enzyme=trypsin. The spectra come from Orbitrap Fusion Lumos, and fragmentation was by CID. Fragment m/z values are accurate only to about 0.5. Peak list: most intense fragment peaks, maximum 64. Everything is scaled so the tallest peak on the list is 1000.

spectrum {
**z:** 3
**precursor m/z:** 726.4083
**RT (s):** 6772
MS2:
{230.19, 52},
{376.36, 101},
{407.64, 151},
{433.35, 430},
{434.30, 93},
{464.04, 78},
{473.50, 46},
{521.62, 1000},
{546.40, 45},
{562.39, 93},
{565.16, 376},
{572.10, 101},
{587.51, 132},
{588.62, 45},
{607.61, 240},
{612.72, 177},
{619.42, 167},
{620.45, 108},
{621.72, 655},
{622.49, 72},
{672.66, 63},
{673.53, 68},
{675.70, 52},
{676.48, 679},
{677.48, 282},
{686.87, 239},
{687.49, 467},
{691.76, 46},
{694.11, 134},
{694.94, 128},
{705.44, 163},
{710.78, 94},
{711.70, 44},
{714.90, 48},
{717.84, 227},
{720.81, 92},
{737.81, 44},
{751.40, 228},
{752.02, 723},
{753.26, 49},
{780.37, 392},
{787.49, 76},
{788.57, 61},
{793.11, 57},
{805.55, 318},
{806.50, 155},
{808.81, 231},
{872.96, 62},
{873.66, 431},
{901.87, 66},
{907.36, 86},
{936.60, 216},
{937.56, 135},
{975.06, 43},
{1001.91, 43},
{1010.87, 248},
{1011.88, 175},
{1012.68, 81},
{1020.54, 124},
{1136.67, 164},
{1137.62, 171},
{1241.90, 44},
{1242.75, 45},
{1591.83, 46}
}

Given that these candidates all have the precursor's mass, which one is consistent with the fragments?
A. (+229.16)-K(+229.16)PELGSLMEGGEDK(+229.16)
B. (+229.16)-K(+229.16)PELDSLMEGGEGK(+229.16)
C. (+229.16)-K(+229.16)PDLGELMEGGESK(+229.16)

Final answer: B, (+229.16)-K(+229.16)PELDSLMEGGEGK(+229.16). Matched ions (b and y): 8 for A, 21 for B and 4 for C.

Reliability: 0.99
Fragment assignments: 376.36 [y1]; 407.64 [b3^2]; 433.35 [y2]; 434.30 [y2 13C]; 464.04 [b4^2]; 521.62 [b5^2]; 562.39 [y3]; 565.16 [b6^2]; 587.51 [b1]; 588.62 [b1 13C]; 612.72 [b7-H2O^2]; 619.42 [y4]; 621.72 [b7^2]; 676.48 [y5]; 677.48 [y5 13C]; 686.87 [b8^2]; 720.81 [precursor-H2O^3]; 751.40 [b9^2]; 780.37 [b10^2]; 805.55 [y6]; 806.50 [y6 13C]; 808.81 [b11^2]; 872.96 [b12^2]; 901.87 [b13^2]; 936.60 [y7]; 937.56 [y7 13C]; 1136.67 [y9]; 1241.90 [b7]